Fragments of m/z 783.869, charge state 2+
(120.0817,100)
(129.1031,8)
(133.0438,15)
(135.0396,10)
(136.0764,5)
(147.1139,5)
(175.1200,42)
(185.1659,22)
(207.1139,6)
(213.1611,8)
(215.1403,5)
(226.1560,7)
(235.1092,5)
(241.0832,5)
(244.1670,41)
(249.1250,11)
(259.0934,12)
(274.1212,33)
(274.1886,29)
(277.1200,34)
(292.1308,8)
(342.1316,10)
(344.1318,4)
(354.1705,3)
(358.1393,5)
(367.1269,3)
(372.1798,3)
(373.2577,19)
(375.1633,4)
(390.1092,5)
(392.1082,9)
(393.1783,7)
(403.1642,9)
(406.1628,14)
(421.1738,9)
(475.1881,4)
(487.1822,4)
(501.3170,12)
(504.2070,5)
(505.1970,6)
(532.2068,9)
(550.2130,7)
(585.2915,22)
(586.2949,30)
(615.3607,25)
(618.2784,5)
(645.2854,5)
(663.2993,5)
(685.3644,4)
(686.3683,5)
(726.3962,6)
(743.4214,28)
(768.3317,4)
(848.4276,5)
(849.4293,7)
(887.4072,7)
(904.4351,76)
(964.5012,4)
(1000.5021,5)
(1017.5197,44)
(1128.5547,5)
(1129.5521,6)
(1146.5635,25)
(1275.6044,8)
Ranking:
#1 GSFEELC[Carbamidomethyl]Q[Deamidated]NQVVR - 0.95
Modified residues: carbamidomethylation on C7 and deamidation on Q8
Monoisotopic mass: 1565.7144 Da
Cleavages seen: 9 of 12
Order not fixed by the main ion series: G1-F3, C7-Q8
Fragment assignments:
(120.0817,100) (immonium F)
(129.1031,8) (?)
(133.0438,15) (immonium C(cam))
(135.0396,10) (?)
(136.0764,5) (?)
(147.1139,5) (?)
(175.1200,42) (y1)
(185.1659,22) (?)
(207.1139,6) (internal SF-CO)
(213.1611,8) (?)
(215.1403,5) (?)
(226.1560,7) (?)
(235.1092,5) (internal SF)
(241.0832,5) (internal EE-H2O)
(244.1670,41) (?)
(249.1250,11) (internal FE-CO)
(259.0934,12) (internal EE)
(274.1212,33) (b3-H2O)
(274.1886,29) (y2)
(277.1200,34) (internal FE)
(292.1308,8) (b3)
(342.1316,10) (?)
(344.1318,4) (?)
(354.1705,3) (internal EEL-H2O)
(358.1393,5) (?)
(367.1269,3) (?)
(372.1798,3) (internal EEL)
(373.2577,19) (y3)
(375.1633,4) (?)
(390.1092,5) (?)
(392.1082,9) (?)
(393.1783,7) (a4)
(403.1642,9) (b4-H2O)
(406.1628,14) (internal FEE)
(421.1738,9) (b4)
(475.1881,4) (?)
(487.1822,4) (?)
(501.3170,12) (y4)
(504.2070,5) (?)
(505.1970,6) (?)
(532.2068,9) (b5-H2O)
(550.2130,7) (b5)
(585.2915,22) (?)
(586.2949,30) (?)
(615.3607,25) (y5)
(618.2784,5) (?)
(645.2854,5) (b6-H2O)
(663.2993,5) (b6)
(685.3644,4) (?)
(686.3683,5) (?)
(726.3962,6) (?)
(743.4214,28) (?)
(768.3317,4) (?)
(848.4276,5) (?)
(849.4293,7) (?)
(887.4072,7) (y7-NH3)
(904.4351,76) (y7)
(964.5012,4) (?)
(1000.5021,5) (y8-NH3)
(1017.5197,44) (y8)
(1128.5547,5) (y9-H2O)
(1129.5521,6) (y9-H2O M+1)
(1146.5635,25) (y9)
(1275.6044,8) (y10)

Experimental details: Sample from Homo sapiens. Enzyme used for proteolysis: trypsin. These are HCD spectra.